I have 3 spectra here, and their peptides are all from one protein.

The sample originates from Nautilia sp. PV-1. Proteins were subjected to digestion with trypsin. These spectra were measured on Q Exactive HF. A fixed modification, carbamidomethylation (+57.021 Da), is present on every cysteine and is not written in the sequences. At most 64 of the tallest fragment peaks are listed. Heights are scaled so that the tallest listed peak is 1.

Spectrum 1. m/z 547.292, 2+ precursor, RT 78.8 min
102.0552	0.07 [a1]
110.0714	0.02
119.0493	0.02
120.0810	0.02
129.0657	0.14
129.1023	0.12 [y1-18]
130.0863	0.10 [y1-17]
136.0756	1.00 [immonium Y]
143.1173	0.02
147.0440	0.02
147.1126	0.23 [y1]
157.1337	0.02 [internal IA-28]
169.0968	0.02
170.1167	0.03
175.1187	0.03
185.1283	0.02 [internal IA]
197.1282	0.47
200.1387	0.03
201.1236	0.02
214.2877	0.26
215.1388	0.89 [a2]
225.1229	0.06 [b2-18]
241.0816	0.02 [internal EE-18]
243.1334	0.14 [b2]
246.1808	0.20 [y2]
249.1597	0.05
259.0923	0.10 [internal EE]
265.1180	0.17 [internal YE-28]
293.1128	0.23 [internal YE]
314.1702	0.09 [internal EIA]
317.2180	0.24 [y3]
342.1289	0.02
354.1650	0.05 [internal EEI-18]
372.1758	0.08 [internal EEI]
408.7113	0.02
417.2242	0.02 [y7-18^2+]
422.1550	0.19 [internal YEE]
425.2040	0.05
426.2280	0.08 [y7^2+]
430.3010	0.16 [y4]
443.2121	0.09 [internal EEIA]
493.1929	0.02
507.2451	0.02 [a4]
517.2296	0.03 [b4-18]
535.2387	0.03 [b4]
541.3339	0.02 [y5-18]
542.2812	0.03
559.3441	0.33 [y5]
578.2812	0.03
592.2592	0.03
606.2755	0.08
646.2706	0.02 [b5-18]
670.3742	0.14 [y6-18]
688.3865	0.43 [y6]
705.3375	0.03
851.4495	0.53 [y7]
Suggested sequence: EIYEEIAVK (prob. 99%)

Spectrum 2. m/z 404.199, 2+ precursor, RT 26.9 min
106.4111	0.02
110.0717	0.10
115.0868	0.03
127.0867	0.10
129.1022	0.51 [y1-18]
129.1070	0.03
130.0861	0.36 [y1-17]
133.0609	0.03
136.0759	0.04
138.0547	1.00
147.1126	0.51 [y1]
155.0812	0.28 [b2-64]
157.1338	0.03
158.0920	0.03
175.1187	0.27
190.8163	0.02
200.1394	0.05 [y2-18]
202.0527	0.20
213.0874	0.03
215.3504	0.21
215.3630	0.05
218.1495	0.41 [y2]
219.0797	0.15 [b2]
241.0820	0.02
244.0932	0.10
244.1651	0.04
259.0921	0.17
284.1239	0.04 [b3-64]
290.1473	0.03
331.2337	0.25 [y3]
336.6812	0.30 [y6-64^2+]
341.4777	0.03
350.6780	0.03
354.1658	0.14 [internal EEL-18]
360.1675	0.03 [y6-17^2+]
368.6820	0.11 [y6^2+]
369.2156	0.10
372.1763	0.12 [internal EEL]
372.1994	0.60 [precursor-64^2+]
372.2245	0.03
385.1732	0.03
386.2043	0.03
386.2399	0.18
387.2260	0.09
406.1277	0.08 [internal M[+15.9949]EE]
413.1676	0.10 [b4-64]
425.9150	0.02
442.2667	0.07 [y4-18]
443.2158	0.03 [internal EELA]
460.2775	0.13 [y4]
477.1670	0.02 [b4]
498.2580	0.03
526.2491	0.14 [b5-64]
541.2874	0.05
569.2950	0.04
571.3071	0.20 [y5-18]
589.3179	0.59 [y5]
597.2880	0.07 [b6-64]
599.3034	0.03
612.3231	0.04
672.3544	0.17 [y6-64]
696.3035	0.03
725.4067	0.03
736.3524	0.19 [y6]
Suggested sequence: AM[+15.9949]EELAK (prob. 99%)

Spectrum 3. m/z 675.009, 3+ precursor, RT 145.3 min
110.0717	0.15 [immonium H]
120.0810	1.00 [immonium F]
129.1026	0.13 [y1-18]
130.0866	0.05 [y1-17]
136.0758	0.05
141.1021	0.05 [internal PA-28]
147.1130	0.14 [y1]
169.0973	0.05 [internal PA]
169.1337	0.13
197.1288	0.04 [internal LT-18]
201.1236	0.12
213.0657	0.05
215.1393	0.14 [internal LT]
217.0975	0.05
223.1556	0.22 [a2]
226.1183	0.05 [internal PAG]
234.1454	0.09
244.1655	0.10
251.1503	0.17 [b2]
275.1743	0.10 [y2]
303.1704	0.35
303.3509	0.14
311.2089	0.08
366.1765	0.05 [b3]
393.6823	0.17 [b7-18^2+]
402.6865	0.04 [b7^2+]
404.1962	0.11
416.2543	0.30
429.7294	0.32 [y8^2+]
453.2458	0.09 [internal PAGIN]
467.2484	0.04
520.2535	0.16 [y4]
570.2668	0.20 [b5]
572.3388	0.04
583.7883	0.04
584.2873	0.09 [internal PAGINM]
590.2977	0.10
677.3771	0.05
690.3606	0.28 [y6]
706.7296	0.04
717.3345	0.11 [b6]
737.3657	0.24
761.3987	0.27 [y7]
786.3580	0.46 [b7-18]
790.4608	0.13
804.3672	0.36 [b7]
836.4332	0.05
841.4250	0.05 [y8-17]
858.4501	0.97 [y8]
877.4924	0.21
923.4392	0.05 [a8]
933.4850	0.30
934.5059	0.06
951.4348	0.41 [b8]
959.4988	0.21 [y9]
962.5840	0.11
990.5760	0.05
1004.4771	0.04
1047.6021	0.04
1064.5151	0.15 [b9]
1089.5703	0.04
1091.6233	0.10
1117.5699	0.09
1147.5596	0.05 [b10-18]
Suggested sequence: HIDGFFSFLTPAGINMQK (prob. 99%)
Looks chimeric with: FRLPYISITPVFSVCPK, charge 3, m/z 675.37; its peaks: 244.1655 y2, 404.1962 y3, 590.2977 y5, 677.3771 b5, 737.3657 y6, 790.4608 b6, 836.4332 y7, 877.4924 b7, 933.4850 y8, 990.5760 b8, 1091.6233 b9

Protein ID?
Transaldolase (tal, B9LA49, Nautilia profundicola).

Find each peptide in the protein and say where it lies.
EIYEEIAVK (61-69), AMEELAK (134-140), HIDGFFSFLTPAGINMQK (274-291).

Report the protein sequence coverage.
34 of 317 residues, which is 11%.